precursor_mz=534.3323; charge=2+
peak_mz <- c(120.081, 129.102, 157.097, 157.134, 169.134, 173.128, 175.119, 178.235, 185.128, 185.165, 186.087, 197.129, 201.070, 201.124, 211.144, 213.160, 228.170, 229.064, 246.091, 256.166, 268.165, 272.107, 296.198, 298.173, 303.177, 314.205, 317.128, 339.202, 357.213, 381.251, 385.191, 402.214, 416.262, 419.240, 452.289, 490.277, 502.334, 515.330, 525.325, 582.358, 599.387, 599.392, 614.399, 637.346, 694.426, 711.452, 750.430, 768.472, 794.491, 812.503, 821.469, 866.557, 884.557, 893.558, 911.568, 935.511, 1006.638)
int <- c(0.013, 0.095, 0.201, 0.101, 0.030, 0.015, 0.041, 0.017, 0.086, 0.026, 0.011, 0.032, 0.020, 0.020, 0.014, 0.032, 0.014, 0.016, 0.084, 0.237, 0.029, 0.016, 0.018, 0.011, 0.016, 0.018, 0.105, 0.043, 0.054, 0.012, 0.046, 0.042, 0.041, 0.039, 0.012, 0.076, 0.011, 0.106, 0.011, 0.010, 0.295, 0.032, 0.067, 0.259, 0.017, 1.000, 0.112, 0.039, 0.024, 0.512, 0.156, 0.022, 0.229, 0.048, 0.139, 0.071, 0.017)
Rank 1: [+43.0058]-LVTPVVLQR (high)
Modified residues: carbamylation on the N-terminus
Molecular formula: C48H86N14O13
Mass error: +0.2 ppm
Bonds covered: 8 of 8
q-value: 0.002
Precursor neutral mass: 1066.650 Da
Peak assignments: y6+ 711.452 | y7+ 812.503 | b2+ 256.166 | b1+ 157.097 | y8+ 911.568 | y4+ 515.330 | a1+ 129.102 | y5+ 614.399 | b3+ 357.213 | b3-H2O+ 339.202 | y3+ 416.262 | y1+ 175.119 | internal PV 197.129 | internal VL 213.160 | internal PV-CO 169.134 | internal VL-CO 185.165 | y7-H2O+ 794.491 | internal VT 201.124 | internal PVV 296.198 | y6-NH3+ 694.426 | y2+ 303.177 | internal VT-CO 173.128 | a2+ 228.170 | p-H2O++ 525.325

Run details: Species in the dataset: Spodoptera frugiperda and Trichoplusia ni. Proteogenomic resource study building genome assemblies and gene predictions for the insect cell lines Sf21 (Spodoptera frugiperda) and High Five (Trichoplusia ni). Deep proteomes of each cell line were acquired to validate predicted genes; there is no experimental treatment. Sample details: strain: High Five; material: cells; extract: tryptic peptides, high pH reversed-phase prefractionated; method: MaxQuant Andromeda peak list, HCD FTMS. The sample was digested using trypsin. The peak lists were processed by MaxQuant, which moves fragments of known charge to their 1+ m/z.